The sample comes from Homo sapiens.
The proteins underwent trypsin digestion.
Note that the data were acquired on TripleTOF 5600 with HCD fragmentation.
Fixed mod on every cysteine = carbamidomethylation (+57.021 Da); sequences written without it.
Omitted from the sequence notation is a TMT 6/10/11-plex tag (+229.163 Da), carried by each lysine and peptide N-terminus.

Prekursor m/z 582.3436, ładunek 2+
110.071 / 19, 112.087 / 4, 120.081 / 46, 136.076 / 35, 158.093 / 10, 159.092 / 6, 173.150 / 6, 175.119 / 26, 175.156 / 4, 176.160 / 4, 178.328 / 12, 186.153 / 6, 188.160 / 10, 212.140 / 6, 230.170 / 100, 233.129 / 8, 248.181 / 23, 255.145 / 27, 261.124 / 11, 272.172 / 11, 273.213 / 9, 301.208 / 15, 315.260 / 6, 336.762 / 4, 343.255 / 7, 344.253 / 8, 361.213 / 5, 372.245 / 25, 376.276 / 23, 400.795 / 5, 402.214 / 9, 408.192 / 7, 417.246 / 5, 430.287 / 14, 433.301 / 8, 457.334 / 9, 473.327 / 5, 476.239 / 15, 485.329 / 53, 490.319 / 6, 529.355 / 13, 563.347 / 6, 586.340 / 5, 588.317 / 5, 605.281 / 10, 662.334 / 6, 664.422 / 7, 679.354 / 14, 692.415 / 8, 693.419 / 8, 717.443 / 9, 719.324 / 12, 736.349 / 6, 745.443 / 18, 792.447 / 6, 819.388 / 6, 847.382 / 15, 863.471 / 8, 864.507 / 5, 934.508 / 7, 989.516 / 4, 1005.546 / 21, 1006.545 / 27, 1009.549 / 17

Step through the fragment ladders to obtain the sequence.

The precursor is at m/z 582.3436, its charge is 2+, and its neutral mass is 1162.673 Da.

y-ion ladder, read starting at the C-terminus, from H2O plus a proton (19.018):
y1 175.119: +156.101 = R
y2 272.172: +97.053 = P
y 679.354: +407.182 = unidentified residues
y 792.447: +113.093 = L/I
y 863.471: +71.024 = A
What remains between the final y ion and the whole peptide (MH+)? 300.21 = A with the terminal +229.16

Reading the b ions from the N-terminus, with a proton (1.007) as the start:
b1 301.208: +300.201 = A with the terminal +229.16
b2 372.245: +71.037 = A
b3 485.329: +113.084 = L/I
b5 745.443: +260.114 = a mass that would fit L/I + M(+15.99), or P + Y
Going from the last b ion to the whole peptide (MH+ minus water): 400.23 = unidentified residues

Given the precursor mass, the b ion at 745.443 and the y ion at 272.172 break bonds that are 147.07 apart: F

Together the steps give AAL[260.114 Da]FPR, with each open stretch written as its mass. Each L may be isoleucine.

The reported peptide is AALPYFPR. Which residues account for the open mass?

PY accounts for the 260.114 gap (calc. 260.116).
Total: 1162.670 Da calculated, 1162.673 Da from the precursor.

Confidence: 99%
Peak labels:
- imm. R-17, 112.087
- imm. F, 120.081
- imm. Y, 136.076
- y_1-17, 158.093
- y_1, 175.119
- intact tag, 230.170
- y_2-17, 255.145
- y_2, 272.172
- a_1, 273.213
- b_1, 301.208
- a_2, 344.253
- b_2, 372.245
- y_3-17, 402.214
- internal-PYF, 408.192
- a_3, 457.334
- b_3, 485.329
- y_5-17, 662.334
- y_5, 679.354
- b_5, 745.443
- y_6, 792.447
- y_7, 863.471